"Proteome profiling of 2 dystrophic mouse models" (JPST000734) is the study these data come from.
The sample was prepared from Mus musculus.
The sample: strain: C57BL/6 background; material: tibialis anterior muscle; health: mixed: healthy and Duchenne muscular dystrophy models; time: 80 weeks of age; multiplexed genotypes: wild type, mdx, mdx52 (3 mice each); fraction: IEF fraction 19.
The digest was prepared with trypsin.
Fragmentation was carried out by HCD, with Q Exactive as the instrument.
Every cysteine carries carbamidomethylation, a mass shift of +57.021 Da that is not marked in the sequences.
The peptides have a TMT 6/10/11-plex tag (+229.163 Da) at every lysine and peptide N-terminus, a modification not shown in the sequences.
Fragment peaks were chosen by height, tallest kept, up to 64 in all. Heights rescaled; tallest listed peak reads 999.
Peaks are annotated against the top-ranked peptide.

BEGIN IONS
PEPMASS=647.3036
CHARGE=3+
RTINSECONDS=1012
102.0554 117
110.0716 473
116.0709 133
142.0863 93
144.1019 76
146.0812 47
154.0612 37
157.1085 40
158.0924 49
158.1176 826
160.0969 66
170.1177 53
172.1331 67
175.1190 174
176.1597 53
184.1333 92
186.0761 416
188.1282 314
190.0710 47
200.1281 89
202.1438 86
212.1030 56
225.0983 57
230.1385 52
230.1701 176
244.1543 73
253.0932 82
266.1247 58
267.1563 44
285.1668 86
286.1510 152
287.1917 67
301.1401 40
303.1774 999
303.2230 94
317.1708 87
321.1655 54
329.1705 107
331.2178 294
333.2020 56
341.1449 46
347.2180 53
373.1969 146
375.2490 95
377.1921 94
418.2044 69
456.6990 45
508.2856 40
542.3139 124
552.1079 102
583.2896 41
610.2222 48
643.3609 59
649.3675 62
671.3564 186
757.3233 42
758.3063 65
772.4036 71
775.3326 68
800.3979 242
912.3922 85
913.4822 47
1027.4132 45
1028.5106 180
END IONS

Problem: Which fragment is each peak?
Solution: 175.1190 = y1 +R, 303.1774 = y2 +Q, 418.2044 = y3 +D, 775.3326 = y6 +QND, 912.3922 = y7 +H, 456.6990 = y7²⁺, 1027.4132 = y8 +D, 331.2178 = b1 +T, 542.3139 = b3 +PN, 671.3564 = b4 +E, 800.3979 = b5 +E, 913.4822 = b6 +I, 1028.5106 = b7 +D, 583.2896 = b8²⁺ +H, 157.1085 = y1-H2O, 158.0924 = y1-NH3, 285.1668 = y2-H2O, 286.1510 = y2-NH3, 757.3233 = y6-H2O, 758.3063 = y6-NH3, 303.2230 = a1, 643.3609 = a4, 772.4036 = a5, 212.1030 = internal PN, 225.0983 = internal DH-CO, 253.0932 = internal DH, 266.1247 = internal HQ, 341.1449 = internal PNE, 102.0554 = immonium E, 110.0716 = immonium H, 230.1701 = cleaved tag

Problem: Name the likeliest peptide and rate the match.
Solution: TPNEEIDHQNDDQR
Probability correct: 99%
Alternatives: none

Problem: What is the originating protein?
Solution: Dedicator of cytokinesis protein 7 (Dock7, Q8R1A4), residues 214 to 227.

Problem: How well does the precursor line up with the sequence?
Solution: The calculated m/z equals 647.3030; accordingly, the error equals +1.0 ppm.